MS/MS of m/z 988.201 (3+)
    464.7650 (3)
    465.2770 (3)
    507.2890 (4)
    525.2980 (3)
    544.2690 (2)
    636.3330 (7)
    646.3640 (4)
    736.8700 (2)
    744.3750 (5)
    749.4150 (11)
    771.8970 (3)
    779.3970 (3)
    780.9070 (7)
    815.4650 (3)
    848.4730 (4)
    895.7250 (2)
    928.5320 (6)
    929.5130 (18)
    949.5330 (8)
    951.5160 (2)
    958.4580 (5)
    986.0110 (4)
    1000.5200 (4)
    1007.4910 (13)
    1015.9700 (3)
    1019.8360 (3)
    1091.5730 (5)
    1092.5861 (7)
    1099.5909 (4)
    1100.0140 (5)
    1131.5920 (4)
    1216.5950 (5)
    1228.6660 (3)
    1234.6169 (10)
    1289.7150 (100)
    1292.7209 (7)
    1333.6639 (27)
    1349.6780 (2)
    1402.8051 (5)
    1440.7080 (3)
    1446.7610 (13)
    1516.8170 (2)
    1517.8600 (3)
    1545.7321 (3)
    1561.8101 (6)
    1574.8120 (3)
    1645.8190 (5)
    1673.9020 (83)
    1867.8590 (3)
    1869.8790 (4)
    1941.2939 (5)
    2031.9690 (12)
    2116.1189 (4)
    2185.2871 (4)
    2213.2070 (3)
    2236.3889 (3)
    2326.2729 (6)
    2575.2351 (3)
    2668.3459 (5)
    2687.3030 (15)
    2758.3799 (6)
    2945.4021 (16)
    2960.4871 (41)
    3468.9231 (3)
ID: SVTRVDDGVASFVLNLPSGVTVLEFNVK (90%)
Formula: C133H216N34O42
Explained intensity: 56%
Cleavages seen: 12 of 27
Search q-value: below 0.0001
From protein: Complement C5 (C5, P01031)
Precursor neutral mass: 2961.581 Da
Order taken from the database: S1-A10, P17-V20, F25-K28
Matched peaks:
1289.7150	y12
1673.9020	b16
1333.6639	b13
929.5130	y17-H2O^2
1446.7610	b14
749.4150	y6
1234.6169	b12
949.5330	y8
636.3330	y5
780.9070	b15^2
1402.8051	y13
1216.5950	b12-H2O
507.2890	y4
848.4730	y7
1000.5200	b10
1228.6660	b24^2
815.4650	y15^2
771.8970	b15-H2O^2
1516.8170	y14
544.2690	b11^2

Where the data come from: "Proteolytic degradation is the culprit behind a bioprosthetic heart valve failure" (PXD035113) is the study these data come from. The sample is from Homo sapiens. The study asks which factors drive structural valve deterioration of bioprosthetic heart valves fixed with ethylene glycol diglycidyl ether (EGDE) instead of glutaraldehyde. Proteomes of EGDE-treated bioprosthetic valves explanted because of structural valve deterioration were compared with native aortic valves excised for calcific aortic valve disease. The protein sample was treated with trypsin for digestion. The instrument used was maXis.